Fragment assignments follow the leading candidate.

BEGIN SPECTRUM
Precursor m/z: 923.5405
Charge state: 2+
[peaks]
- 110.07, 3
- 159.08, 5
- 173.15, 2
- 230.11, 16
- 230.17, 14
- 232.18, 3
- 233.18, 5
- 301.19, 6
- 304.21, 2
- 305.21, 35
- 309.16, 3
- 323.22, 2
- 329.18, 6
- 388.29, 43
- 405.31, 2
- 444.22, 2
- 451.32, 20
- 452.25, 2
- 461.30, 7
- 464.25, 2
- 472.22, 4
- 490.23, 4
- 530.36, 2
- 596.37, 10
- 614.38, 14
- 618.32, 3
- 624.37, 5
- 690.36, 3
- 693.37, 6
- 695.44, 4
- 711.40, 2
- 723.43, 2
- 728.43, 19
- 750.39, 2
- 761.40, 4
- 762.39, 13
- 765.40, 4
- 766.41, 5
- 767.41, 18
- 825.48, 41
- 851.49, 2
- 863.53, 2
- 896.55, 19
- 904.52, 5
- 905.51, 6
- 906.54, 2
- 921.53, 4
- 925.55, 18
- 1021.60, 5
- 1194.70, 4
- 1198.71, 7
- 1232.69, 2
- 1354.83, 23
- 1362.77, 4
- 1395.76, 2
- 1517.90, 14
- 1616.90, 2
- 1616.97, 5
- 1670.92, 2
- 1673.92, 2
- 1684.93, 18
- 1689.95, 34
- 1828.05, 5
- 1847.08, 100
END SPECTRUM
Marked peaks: 825.48: y4, 305.21: intact tag, 1354.83: y6, 451.32: y1, 728.43: y3, 230.11: b3, 614.38: y2, 1517.90: y7, 596.37: y2-H2O, 905.51: y5-NH3, 329.18: b4, 301.19: a4, 1616.97: y8, 159.08: b2, 1021.60: b7, 472.22: PPNY internal, 695.44: VYK(+304.21) internal, 309.16: PPN internal, 1395.76: b10, 711.40: y3-NH3, 906.54: b6-H2O, 1232.69: b9
Proposed sequence: TGAVYK(+304.21)PPNYK(+304.21)
Confidence in the match: confident, 99%
Also possible: n/a
Theoretical neutral mass: 1845.0646 Da
Mass error: +1.0 ppm
Bonds covered: 8 of 10
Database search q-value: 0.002
Protein match: Myosin-binding protein C, cardiac-type (LOC103059827, A0A9F2QZM3)
Position in protein: 475-485
Measured neutral mass: 1845.066 Da

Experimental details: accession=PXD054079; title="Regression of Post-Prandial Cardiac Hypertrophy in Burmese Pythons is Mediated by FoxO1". Organism(s): Python bivittatus. Sample conditions: material: heart ventricle tissue; mixed: pooled feeding timepoints (TMT multiplex). Proteins were cut into peptides with trypsin. Measurements were performed with Q Exactive HF-X as the instrument. Peaks come from MaxQuant's processed lists, in which most multiply charged fragments are given as 1+.